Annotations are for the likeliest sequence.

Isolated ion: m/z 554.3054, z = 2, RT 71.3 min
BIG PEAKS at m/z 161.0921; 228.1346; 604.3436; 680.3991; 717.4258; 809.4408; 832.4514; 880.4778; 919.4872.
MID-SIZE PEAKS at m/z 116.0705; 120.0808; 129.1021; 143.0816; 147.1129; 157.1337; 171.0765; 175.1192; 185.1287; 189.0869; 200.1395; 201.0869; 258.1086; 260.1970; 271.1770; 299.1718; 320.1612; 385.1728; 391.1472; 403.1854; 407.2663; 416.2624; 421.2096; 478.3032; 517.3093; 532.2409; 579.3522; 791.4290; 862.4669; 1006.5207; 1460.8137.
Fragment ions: 147.1129 y1, 260.1970 y2, 407.2663 y3, 478.3032 y4, 579.3522 y5, 680.3991 y6, 809.4408 y7, 880.4778 y8, 228.1346 b3, 299.1718 b4, 129.1021 y1-18, 791.4290 y7-18, 862.4669 y8-18, 200.1395 a3, 271.1770 a4, 157.1337 LA-28 internal, 185.1287 LA internal, 201.0869 AE internal, 320.1612 TAF internal, 403.1854 AETT internal, 421.2096 TTAF internal, 120.0808 Imm-F
Match: GGLAETTAFLK
Chance of being right: 99%
Formula: C50H82N12O16
Monoisotopic mass: 1106.5972 Da
Precursor error: -0.8 ppm
Share of listed intensity explained: 52%
Backbone bonds with an ion: 8 of 10
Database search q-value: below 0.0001
Stretches of unproven order: G1-L3

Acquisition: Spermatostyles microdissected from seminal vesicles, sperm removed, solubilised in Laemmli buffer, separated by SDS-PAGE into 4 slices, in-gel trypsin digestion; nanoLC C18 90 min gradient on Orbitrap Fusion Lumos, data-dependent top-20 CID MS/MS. Recorded for this sample: organism: Cuerna striata; material: spermatostyles (pooled from several males); extract: SDS-PAGE gel slice, in-gel tryptic digest; fraction: gel slice 3. Proteins were subjected to digestion with trypsin. Instrument for these spectra: Orbitrap Fusion Lumos.